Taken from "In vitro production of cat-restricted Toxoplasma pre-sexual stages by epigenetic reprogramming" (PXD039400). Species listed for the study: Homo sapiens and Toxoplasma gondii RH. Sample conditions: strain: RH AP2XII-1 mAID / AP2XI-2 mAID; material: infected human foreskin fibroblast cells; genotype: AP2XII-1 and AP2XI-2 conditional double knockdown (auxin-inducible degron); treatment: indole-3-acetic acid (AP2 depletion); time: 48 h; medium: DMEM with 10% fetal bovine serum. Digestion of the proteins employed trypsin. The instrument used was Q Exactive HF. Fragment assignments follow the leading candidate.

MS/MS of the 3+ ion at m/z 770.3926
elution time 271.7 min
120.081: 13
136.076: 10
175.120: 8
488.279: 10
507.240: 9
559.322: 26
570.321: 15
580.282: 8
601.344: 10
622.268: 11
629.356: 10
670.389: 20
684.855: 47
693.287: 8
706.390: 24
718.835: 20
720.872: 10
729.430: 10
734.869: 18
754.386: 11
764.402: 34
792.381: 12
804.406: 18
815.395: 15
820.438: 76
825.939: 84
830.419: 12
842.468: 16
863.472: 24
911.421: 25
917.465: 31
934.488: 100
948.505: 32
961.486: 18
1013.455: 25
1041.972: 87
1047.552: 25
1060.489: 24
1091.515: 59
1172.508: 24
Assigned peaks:
175.120: y1 +R
488.279: y4 +AIE
559.322: y5 +A
706.390: y6 +F
820.438: y7 +N
934.488: y8 +N
1047.552: y9 +L
570.321: b6
917.465: y8-NH3
911.421: y16-NH3(2+)
120.081: F immonium
Candidate sequences:
- SAAQLVVEDDSFLNNFAAIER - 90%
Modified residues: none | Formula: C101H157N27O35 | Intensity explained: 34% | Bond coverage: 8 of 20 | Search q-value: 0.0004 | Source protein: Putative GCN1 (BN1205_024090, A0A0F7UX84) | Precursor neutral mass: 2308.156 Da